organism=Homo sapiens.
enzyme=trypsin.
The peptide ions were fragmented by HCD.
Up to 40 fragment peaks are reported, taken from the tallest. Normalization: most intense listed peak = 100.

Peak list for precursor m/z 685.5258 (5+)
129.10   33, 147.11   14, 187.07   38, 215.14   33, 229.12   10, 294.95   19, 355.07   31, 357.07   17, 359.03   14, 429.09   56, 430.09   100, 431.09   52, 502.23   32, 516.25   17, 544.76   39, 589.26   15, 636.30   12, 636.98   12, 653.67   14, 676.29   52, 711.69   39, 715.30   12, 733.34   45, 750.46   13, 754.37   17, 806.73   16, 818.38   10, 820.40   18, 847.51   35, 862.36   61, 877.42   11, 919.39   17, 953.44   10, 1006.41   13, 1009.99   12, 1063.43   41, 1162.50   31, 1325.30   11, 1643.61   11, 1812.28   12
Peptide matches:
1. SREESSGEGSGVEILANRPYTDGPGGSGQYTHK picked at isotope +1 [90%]
Modifications: none; Chemical formula: C142H220N44O55; Theoretical neutral mass: 3421.5771 Da; Bonds covered: 14 of 32; From protein: Membrane-associated phosphatidylinositol transfer protein 1 (PITPNM1, O00562); Location: 29-61
Labelled peaks:
129.10   33 [y1-H2O], 147.11   14 [y1], 187.07   38 [?], 215.14   33 [?], 229.12   10 [?], 294.95   19 [?], 355.07   31 [?], 357.07   17 [?], 359.03   14 [?], 429.09   56 [?], 430.09   100 [?], 431.09   52 [?], 502.23   32 [b4], 516.25   17 [y10²⁺], 544.76   39 [y11²⁺], 589.26   15 [b5], 636.30   12 [?], 636.98   12 [?], 653.67   14 [?], 676.29   52 [b6], 711.69   39 [?], 715.30   12 [b7-H2O], 733.34   45 [?], 750.46   13 [?], 754.37   17 [y21³⁺], 806.73   16 [?], 818.38   10 [?], 820.40   18 [y7], 847.51   35 [?], 862.36   61 [b8], 877.42   11 [y8], 919.39   17 [?], 953.44   10 [y18²⁺], 1006.41   13 [b10], 1009.99   12 [y19²⁺], 1063.43   41 [b11], 1162.50   31 [b12], 1325.30   11 [?], 1643.61   11 [?], 1812.28   12 [?]